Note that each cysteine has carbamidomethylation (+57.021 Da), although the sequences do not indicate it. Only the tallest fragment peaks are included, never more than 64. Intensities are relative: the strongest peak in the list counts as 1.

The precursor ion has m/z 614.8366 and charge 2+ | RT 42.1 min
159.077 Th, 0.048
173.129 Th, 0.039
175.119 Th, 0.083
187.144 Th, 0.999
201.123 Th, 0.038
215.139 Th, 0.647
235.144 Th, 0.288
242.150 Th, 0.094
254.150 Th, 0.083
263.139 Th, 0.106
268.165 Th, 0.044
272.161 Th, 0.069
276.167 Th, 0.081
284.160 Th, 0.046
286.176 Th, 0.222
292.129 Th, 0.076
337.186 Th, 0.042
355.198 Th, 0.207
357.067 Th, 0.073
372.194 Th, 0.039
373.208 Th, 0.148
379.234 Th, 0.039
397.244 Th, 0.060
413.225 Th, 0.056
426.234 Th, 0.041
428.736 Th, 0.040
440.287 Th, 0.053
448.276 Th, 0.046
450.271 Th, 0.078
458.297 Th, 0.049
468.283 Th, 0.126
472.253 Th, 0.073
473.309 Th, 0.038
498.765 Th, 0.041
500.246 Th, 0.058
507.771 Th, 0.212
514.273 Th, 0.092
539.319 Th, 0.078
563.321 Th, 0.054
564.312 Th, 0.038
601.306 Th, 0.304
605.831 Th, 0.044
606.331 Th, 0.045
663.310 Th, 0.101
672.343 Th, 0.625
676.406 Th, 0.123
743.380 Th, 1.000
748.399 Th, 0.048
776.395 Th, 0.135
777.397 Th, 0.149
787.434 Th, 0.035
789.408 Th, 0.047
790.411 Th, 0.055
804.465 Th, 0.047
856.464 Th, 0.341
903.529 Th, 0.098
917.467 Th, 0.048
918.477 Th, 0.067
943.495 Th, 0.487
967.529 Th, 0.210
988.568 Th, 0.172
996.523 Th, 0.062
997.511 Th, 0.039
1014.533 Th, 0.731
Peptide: TLASLAASTHTR
Probability correct: 99%
Mods: none; Theoretical neutral mass: 1227.6571 Da; Bond coverage: 11 of 11; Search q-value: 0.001; Precursor neutral mass: 1227.659 Da
Interpreted peaks:
159.077 Th, 0.048 [AS internal]
173.129 Th, 0.039 [SL-CO internal]
175.119 Th, 0.083 [y1]
187.144 Th, 0.999 [a2]
201.123 Th, 0.038 [SL internal]
215.139 Th, 0.647 [b2]
235.144 Th, 0.288 [?]
242.150 Th, 0.094 [?]
254.150 Th, 0.083 [LAS-H2O internal]
263.139 Th, 0.106 [?]
268.165 Th, 0.044 [b3-H2O]
272.161 Th, 0.069 [LAS internal]
276.167 Th, 0.081 [y2]
284.160 Th, 0.046 [?]
286.176 Th, 0.222 [b3]
292.129 Th, 0.076 [?]
337.186 Th, 0.042 [?]
355.198 Th, 0.207 [b4-H2O]
357.067 Th, 0.073 [?]
372.194 Th, 0.039 [y7++]
373.208 Th, 0.148 [b4]
379.234 Th, 0.039 [?]
397.244 Th, 0.060 [?]
413.225 Th, 0.056 [y3]
426.234 Th, 0.041 [?]
428.736 Th, 0.040 [y8++]
440.287 Th, 0.053 [?]
448.276 Th, 0.046 [?]
450.271 Th, 0.078 [?]
458.297 Th, 0.049 [?]
468.283 Th, 0.126 [b5-H2O]
472.253 Th, 0.073 [y9++]
473.309 Th, 0.038 [?]
498.765 Th, 0.041 [y10-H2O++]
500.246 Th, 0.058 [?]
507.771 Th, 0.212 [y10++]
514.273 Th, 0.092 [y4]
539.319 Th, 0.078 [b6-H2O]
563.321 Th, 0.054 [?]
564.312 Th, 0.038 [y11++]
601.306 Th, 0.304 [y5]
605.831 Th, 0.044 [parent-H2O++]
606.331 Th, 0.045 [parent-H2O++ isotope]
663.310 Th, 0.101 [?]
672.343 Th, 0.625 [y6]
676.406 Th, 0.123 [?]
743.380 Th, 1.000 [y7]
748.399 Th, 0.048 [?]
776.395 Th, 0.135 [?]
777.397 Th, 0.149 [?]
787.434 Th, 0.035 [?]
789.408 Th, 0.047 [?]
790.411 Th, 0.055 [?]
804.465 Th, 0.047 [?]
856.464 Th, 0.341 [y8]
903.529 Th, 0.098 [?]
917.467 Th, 0.048 [?]
918.477 Th, 0.067 [?]
943.495 Th, 0.487 [y9]
967.529 Th, 0.210 [?]
988.568 Th, 0.172 [?]
996.523 Th, 0.062 [y10-H2O]
997.511 Th, 0.039 [y10-NH3]
1014.533 Th, 0.731 [y10]

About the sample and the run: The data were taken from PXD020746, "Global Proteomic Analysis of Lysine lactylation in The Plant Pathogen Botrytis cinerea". Conditions of this sample: organism: Botrytis cinerea; strain: B05.10; material: mycelium; genotype: wild type; medium: YEPD; extract: anti-lactyllysine enriched tryptic peptides. Proteins were proteolysed with trypsin. These are HCD spectra acquired on Q Exactive HF.